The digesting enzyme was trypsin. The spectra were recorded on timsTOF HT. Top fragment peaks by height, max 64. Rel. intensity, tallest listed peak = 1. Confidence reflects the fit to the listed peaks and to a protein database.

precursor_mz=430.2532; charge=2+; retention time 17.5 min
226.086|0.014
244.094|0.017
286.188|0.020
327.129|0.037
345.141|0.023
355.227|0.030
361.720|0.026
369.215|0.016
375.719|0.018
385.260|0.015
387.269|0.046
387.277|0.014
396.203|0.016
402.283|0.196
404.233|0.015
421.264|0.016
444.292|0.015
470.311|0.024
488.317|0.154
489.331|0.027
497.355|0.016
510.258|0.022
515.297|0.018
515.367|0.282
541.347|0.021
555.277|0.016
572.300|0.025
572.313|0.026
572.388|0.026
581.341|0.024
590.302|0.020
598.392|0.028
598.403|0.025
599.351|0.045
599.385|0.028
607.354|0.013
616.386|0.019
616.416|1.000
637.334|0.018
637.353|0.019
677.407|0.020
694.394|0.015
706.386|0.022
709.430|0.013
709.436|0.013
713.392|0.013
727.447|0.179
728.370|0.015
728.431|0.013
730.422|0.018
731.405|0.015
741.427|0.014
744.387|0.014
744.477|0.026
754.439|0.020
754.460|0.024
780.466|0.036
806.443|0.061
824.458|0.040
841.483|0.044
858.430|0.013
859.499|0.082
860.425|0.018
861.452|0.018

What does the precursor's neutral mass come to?
In daltons, 858.492, from (m/z − 1.00728) × 2.

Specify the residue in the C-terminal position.
Lysine, written K.

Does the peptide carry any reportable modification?
Modifications to report: none.

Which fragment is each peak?
402.28 is y(3) +VRK, 515.37 is y(4) +I, 616.42 is y(5) +T, 744.48 is y(6) +Q, 244.09 is b(2) +DQ, 345.14 is b(3) +T, 713.39 is b(6) +IVR, 286.19 is y(2)-NH3, 385.26 is y(3)-NH3, 497.36 is y(4)-H2O, 598.40 is y(5)-H2O, 599.39 is y(5)-NH3, 727.45 is y(6)-NH3, 226.09 is b(2)-H2O, 327.13 is b(3)-H2O, 859.50 is precursor, 470.31 is internal-TIVR

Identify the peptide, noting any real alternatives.
DQTIVRK (99%)